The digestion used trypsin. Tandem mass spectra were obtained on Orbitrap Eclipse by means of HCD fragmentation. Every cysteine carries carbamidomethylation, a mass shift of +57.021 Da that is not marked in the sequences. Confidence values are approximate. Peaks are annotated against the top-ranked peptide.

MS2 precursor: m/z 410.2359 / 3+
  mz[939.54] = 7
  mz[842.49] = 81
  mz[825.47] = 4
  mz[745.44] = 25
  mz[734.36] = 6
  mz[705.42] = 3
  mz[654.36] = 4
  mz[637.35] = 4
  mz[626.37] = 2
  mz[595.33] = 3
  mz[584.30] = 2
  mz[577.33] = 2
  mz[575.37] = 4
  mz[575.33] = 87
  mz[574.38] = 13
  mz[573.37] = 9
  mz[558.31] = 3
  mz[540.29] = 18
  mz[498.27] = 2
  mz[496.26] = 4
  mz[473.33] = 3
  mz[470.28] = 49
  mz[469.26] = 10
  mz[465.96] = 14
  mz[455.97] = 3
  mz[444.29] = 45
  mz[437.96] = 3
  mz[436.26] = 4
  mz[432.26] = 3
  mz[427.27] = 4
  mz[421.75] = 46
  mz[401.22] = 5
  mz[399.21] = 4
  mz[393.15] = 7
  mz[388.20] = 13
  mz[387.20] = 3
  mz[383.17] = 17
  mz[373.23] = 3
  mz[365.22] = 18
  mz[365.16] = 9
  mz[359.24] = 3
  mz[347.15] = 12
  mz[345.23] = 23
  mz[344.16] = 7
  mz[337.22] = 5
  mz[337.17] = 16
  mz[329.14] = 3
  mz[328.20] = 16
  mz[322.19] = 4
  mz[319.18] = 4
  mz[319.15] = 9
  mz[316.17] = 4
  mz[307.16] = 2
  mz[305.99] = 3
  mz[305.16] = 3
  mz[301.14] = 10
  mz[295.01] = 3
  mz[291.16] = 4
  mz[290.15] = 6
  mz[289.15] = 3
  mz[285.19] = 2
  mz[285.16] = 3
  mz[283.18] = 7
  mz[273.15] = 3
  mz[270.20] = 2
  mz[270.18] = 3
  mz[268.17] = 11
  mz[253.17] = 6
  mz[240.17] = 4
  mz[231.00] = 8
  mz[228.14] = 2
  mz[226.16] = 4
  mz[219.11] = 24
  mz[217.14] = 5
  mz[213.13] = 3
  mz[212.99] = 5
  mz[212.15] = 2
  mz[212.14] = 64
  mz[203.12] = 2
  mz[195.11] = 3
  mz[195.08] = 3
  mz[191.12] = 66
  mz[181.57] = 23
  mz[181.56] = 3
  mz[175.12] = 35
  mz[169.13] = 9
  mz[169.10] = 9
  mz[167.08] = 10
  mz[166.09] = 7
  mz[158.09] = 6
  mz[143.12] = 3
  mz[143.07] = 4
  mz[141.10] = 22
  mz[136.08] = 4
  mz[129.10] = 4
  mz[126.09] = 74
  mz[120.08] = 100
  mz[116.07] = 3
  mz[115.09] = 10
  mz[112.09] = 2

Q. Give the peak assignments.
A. y1 = 175.12, y2 = 345.23, y3 = 444.29, y4 = 575.33, y5 = 745.44, y5++ = 373.23, y6 = 842.49, y6++ = 421.75, y7 = 939.54, y7++ = 470.28, b2 = 219.11, b3 = 290.15, b4 = 387.20, b6 = 654.36, y1-NH3 = 158.09, y2-NH3 = 328.20, y3-NH3 = 427.27, y4-NH3 = 558.31, y6-NH3 = 825.47, a2 = 191.12, a6 = 626.37, internal AP-CO = 141.10, internal AP = 169.10, internal PP = 195.11, internal PK[+42.0106]-CO = 240.17, internal PK[+42.0106] = 268.17, internal VK[+42.0106] = 270.18, internal FAP = 316.17, internal PPK[+42.0106] = 365.22, internal PK[+42.0106]M = 399.21, internal K[+42.0106]MV = 401.22, internal APPK[+42.0106] = 436.26, internal PPK[+42.0106]M = 496.26, internal PK[+42.0106]MV = 498.27, internal PPK[+42.0106]MV = 595.33, Imm-R-NH3 = 112.09, Imm-F = 120.08, Imm-K(ac)-NH3 = 126.09, Imm-K(ac) = 143.12

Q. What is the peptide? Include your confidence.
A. {"AFAPPK[+42.0106]MVK[+42.0106]R": "very likely"}

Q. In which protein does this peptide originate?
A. 2-isopropylmalate synthase 2, mitochondrial (LEU9, Q12166), residues 40 to 49.

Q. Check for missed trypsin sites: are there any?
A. Count: 0.